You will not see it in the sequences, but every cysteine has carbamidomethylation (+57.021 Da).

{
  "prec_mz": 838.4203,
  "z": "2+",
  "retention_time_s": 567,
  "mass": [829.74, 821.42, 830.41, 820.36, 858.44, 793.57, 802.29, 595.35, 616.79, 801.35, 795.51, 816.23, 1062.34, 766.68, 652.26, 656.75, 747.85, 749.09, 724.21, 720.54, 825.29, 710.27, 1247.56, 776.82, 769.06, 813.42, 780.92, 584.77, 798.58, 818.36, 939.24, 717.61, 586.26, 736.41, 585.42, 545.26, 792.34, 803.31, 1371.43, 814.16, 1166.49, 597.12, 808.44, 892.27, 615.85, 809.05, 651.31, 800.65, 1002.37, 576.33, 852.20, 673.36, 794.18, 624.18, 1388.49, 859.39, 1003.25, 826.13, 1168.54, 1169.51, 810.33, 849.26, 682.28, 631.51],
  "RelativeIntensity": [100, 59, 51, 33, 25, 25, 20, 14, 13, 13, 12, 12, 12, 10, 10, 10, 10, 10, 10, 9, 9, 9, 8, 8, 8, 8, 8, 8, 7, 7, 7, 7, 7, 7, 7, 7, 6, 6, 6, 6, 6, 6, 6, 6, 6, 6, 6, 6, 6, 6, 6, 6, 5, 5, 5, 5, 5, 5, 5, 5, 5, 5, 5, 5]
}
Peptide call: QLMHNGHPSEKEIR
Est. probability: 99%
Elemental formula: C70H114N24O22S
Theoretical neutral mass: 1674.8260 Da
Error: +0.0 ppm
Share of listed intensity explained: 26%
Bonds covered: 7 of 13
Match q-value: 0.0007
Organism: Mus musculus
Observed mass: 1674.826 Da
Residues the ladder does not order: Q1-M3, G6-H7, P8-S9, K11-E12, I13-R14
Identified fragments: y(4) = 545.26; b(5) = 624.18; y(11)(2+) = 652.26; b(7)-NH3 = 801.35; b(7) = 818.36; p-H2O(2+) = 829.74; y(7) = 858.44; y(7)+i = 859.39; b(9) = 1002.37; y(10) = 1166.49; b(12) = 1388.49

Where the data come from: Organism(s): Mus musculus. Conditions of this sample: material: pulmonary artery smooth muscle cells; treatment: hypoxia. The proteins had been digested by trypsin. Acquisition was done on Orbitrap Fusion ETD. The fragment scans are low resolution (about ±0.5 m/z).